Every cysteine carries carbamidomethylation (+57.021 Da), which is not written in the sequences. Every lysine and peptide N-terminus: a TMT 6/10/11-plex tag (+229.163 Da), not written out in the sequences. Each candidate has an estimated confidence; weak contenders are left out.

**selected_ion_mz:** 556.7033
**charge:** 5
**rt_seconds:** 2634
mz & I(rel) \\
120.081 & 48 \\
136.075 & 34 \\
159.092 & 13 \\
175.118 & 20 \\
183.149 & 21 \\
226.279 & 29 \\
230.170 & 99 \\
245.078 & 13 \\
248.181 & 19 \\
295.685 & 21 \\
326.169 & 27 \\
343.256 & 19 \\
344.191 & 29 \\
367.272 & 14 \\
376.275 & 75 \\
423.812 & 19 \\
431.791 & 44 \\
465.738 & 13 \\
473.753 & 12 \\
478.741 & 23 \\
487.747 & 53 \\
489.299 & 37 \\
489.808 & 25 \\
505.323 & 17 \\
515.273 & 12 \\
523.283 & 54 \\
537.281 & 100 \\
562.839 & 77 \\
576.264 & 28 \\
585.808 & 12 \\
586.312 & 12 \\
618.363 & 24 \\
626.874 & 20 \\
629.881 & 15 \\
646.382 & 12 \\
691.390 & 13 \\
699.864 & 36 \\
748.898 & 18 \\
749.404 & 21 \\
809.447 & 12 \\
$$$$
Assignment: WRN[Deamidated]GETVPIDEQFDKEK
Reliability: confident, 98%
Alternative assignments: none
Mods: deamidation on N3 | Chemical formula: C116[13C]12H198N27[15N]3O38 | Calculated monoisotopic mass: 2778.4797 Da | Mass error: +0.2 ppm | Share of listed intensity explained: 66% | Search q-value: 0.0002 | Species: Homo sapiens | Order taken from the database: W1-N3, G4-T6
Identified fragments: 537.28 -> b7++, 230.17 -> intact tag, 562.84 -> y5++, 376.28 -> y1+, 487.75 -> b6++, 120.08 -> immonium F, 431.79 -> y3++, 489.30 -> y4++, 699.86 -> b10++, 344.19 -> b3++, 326.17 -> int PID, 478.74 -> b6-H2O++, 749.40 -> int FDKE, 626.87 -> y6++, 748.90 -> y8++, 505.32 -> y2+, 159.09 -> immonium W, 245.08 -> int DE, 691.39 -> y7++, 586.31 -> b8++ isotope, 585.81 -> b8++

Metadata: Sample origin: Homo sapiens. Conditions of this sample: strain: SaOS-2; material: osteosarcoma cells; tmt mix: MST4 overexpression and empty vector control, three replicates each. The enzyme used for digestion was trypsin. Acquisition details: instrument Orbitrap Fusion, fragmentation HCD.